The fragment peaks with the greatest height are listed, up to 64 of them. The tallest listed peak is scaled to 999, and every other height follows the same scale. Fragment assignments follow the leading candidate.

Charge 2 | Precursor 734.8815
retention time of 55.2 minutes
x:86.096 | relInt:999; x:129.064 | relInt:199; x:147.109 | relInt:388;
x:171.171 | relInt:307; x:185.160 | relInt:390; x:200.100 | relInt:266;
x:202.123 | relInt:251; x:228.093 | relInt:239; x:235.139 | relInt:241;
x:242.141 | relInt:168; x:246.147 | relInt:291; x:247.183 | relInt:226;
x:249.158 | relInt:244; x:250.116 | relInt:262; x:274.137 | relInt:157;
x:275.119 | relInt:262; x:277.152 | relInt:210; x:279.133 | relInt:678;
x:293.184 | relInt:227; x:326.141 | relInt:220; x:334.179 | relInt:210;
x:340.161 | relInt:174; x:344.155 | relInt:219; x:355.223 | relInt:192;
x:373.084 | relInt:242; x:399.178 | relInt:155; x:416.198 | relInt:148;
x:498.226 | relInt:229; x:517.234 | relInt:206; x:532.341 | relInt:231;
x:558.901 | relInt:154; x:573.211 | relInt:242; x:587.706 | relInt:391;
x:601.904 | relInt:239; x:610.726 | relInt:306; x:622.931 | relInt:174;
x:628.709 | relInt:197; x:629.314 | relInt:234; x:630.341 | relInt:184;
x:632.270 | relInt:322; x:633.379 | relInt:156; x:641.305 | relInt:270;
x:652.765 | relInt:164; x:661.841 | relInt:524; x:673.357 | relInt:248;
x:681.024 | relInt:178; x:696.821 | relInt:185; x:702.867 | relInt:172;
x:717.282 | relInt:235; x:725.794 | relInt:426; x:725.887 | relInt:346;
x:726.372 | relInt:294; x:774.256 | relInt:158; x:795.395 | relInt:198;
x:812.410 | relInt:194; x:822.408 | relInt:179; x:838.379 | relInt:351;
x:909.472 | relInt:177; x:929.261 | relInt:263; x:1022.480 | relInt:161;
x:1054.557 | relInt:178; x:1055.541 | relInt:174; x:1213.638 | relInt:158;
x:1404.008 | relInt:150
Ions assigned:
- 147.109: y1
- 129.064: b2
- 200.100: b3
- 344.155: b5
- 629.314: b8
- 822.408: y8-H2O
- 326.141: b5-H2O
- 498.226: b7-H2O
- 86.096: Imm-L/I
Candidates, best first: {"AGAGSATLSMAYAAVK": "90%"}
Mods: none
Elemental formula: C63H105N17O21S
Monoisotopic mass: 1467.7392 Da
Matched intensity: 18%
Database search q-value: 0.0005
Order taken from the database: A1-G2, G4-S5, A6-L8, S9-V15

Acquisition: The sample is from Morus alba. Sample conditions: material: suspension culture cells; extract: total protein, phenol extraction, tryptic digest; time: 24 h. The digesting enzyme was trypsin. MS instrument: 6550 iFunnel Q-TOF LC/MS | fragmentation: CID.